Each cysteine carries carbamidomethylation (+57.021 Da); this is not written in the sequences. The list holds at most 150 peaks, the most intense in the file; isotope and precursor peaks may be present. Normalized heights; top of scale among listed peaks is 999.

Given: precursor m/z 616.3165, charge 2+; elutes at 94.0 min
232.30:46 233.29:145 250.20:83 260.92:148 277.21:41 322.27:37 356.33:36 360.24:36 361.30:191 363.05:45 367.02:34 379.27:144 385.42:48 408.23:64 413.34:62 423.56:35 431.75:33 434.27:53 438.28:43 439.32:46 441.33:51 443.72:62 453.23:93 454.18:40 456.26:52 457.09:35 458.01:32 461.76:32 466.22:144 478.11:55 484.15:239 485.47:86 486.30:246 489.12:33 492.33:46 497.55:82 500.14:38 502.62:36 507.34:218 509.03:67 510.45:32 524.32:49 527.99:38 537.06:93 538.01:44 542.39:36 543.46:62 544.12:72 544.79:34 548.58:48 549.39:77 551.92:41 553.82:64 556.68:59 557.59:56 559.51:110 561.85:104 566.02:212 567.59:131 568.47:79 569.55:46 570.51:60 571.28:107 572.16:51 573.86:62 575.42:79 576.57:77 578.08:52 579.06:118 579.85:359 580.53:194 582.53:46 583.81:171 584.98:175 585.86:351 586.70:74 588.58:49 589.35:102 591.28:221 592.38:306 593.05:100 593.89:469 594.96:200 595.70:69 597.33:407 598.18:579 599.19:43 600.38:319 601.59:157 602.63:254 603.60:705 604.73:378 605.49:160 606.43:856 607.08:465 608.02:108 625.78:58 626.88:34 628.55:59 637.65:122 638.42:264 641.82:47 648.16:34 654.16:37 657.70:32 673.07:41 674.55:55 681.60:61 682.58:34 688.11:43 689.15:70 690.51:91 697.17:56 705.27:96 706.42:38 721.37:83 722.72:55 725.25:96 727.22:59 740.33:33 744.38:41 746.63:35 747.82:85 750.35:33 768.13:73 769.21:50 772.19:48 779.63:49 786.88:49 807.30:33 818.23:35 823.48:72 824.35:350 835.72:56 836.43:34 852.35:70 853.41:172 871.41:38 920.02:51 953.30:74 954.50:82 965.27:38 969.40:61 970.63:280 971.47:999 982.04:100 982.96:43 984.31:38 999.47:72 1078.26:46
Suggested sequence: LFFWMQEPK[Label:13C(6)] - 99%
Formula: C55[13C]6H84N12O13S
Error: -1.5 ppm
Intensity explained: 21%
Cleavages seen: 6 of 8
Observed mass: 1230.618 Da
Stretches of unproven order: L1-F2, P8-K9
Labelled peaks:
250.20,y2
379.27,y3
507.34,y4
638.42,y5
824.35,y6
971.47,y7
486.30,y7++
260.92,b2
408.23,b3
725.25,b5
853.41,b6
361.30,y3-H2O
233.29,a2 or y2-NH3
954.50,y7-NH3 or a7
607.08,precursor-H2O++

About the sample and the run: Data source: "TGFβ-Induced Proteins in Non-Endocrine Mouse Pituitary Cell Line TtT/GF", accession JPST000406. The material is from Mus musculus. Experimental condition: strain: TtT/GF; material: cultured cells; silac mix: vehicle (light) and TGFβ (heavy); fraction: fraction 11. The enzyme used for digestion was trypsin. The instrument in this experiment was LTQ Orbitrap. Expect fragment mass errors of up to 0.5 m/z.